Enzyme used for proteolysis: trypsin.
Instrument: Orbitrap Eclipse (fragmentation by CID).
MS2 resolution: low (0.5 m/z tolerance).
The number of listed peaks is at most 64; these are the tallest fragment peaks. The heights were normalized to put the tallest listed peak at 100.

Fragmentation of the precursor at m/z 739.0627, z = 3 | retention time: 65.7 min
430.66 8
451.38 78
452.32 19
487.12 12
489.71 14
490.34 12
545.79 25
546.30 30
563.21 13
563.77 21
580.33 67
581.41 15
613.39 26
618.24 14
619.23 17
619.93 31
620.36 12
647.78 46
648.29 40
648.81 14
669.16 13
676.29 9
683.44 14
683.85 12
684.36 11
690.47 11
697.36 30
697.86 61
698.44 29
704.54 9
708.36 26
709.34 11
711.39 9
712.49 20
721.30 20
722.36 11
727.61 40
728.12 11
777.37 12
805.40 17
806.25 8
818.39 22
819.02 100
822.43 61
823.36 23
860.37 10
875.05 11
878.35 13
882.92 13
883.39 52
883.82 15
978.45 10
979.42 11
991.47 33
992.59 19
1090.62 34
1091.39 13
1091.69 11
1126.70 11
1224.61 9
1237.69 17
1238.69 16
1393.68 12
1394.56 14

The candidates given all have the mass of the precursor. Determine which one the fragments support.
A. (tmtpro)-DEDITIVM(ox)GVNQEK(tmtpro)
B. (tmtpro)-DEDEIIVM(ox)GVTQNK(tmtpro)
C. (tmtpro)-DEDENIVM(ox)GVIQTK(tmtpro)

(tmtpro)-DEDITIVM(ox)GVNQEK(tmtpro), candidate A.

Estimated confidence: 99%
Identified fragments: 451.38 = y1, 580.33 = y2, 697.86 = b10++, 822.43 = y4, 883.39 = b13++, 647.78 = b9++, 1090.62 = b7, 991.47 = b6, 708.36 = y3, 545.79 = b7++, 823.36 = y4 iso1, 818.39 = b12++, 563.77 = y7++, 992.59 = b6 iso1, 452.32 = y1 iso1, 1237.69 = b8, 805.40 = y4-NH3, 619.23 = b8++, 1238.69 = b8 iso1, 581.41 = y2 iso1, 489.71 = y6++, 878.35 = b5, 1393.68 = b10, 777.37 = b4, 709.34 = y3 iso1, 860.37 = b5-H2O, 978.45 = y6, 1224.61 = y8, 806.25 = y4-NH3 iso1